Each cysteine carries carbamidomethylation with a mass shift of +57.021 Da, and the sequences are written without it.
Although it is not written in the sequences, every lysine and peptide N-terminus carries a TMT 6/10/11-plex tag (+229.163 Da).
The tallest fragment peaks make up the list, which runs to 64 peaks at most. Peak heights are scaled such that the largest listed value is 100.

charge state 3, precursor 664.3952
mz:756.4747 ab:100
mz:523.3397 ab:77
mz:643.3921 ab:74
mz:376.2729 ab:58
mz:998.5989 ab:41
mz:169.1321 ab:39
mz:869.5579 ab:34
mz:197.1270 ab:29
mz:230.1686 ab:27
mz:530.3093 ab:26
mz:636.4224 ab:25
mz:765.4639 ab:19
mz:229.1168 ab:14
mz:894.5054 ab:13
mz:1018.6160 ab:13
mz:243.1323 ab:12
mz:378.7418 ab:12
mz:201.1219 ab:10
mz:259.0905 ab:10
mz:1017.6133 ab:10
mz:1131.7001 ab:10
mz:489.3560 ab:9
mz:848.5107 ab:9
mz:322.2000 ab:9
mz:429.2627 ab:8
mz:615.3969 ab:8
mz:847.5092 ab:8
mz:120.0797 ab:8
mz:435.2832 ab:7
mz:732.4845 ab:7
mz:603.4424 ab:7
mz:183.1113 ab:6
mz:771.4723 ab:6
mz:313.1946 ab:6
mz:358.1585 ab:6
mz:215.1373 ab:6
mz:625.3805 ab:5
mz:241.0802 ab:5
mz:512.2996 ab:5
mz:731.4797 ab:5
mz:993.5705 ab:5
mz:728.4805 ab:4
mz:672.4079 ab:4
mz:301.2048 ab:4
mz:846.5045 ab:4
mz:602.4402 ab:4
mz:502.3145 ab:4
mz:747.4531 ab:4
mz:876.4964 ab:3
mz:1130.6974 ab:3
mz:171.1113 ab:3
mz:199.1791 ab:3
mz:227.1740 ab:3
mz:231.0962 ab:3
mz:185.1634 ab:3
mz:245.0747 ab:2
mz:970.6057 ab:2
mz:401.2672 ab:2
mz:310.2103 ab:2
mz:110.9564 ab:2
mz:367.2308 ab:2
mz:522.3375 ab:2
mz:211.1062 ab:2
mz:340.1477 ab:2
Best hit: AQTLLLEVEEIFK
Match confidence: firm, 99%
Mods: only the fixed ones | Formula: C87[13C]8H157N17[15N]2O26 | Neutral mass: 1990.164 Da
Fragment matches: imm. F (120.0797); internal TL-H2O (197.1270); internal LL-CO (199.1791); internal EV-CO (201.1219); internal EV-H2O (211.1062); internal TL (215.1373); internal LL (227.1740); internal EV (229.1168); whole tag (230.1686); internal EE-CO (231.0962); internal EE-H2O (241.0802); internal LE (243.1323); internal EE (259.0905); b(1) (301.2048); internal EVE-H2O (340.1477); internal EVE (358.1585); y(1) (376.2729); a(2) (401.2672); b(2) (429.2627); a(3) (502.3145); b(3)-H2O (512.2996); y(2) (523.3397); b(3) (530.3093); a(4) (615.3969); b(4)-H2O (625.3805); y(3) (636.4224); b(4) (643.3921); a(5) (728.4805); y(4)-H2O (747.4531); b(5) (756.4747); y(4) (765.4639); b(6) (869.5579); y(5)-H2O (876.4964); y(5) (894.5054); a(7) (970.6057); y(6) (993.5705); b(7) (998.5989)

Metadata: Digestion: trypsin. Peptide fragmentation: HCD.